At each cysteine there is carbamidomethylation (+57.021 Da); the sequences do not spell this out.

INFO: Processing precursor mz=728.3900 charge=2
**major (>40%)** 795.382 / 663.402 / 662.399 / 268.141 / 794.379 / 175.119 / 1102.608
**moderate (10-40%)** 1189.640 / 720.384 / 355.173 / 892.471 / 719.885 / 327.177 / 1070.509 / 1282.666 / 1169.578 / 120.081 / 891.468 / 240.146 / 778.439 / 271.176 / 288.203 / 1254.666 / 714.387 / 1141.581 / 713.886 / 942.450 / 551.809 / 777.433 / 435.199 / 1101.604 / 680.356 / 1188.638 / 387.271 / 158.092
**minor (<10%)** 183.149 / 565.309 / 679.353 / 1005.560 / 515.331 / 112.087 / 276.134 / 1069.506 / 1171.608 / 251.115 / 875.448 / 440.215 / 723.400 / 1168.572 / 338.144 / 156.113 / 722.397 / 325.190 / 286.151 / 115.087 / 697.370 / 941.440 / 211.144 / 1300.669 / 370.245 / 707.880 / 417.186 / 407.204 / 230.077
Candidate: (-17.03)-QRSPLNDFQVLR
Match confidence: 99%
PTMs: cyclisation to pyroglutamate on the N-terminus; Molecular formula: C64H102N20O19; Intensity explained: 49%; Species: Homo sapiens; Measured neutral mass: 1454.765 Da
Assigned peaks:
175.119,y1
288.203,y2
387.271,y3
515.331,y4
662.399,y5
891.468,y7
1101.604,y9
1188.638,y10
268.141,b2
355.173,b3
565.309,b5
679.353,b6
794.379,b7
941.440,b8
1069.506,b9
1168.572,b10
158.092,y1-NH3
271.176,y2-NH3
370.245,y3-NH3
1171.608,y10-NH3
251.115,b2-NH3
338.144,b3-NH3
435.199,b4-NH3
240.146,a2
327.177,a3
183.149,internal-PL-CO
211.144,internal-PL
230.077,internal-ND
276.134,internal-FQ
325.190,internal-PLN
440.215,internal-PLND
112.087,Imm-R-NH3
120.081,Imm-F

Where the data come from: Organism of origin: Homo sapiens. The peptide ions were fragmented by HCD.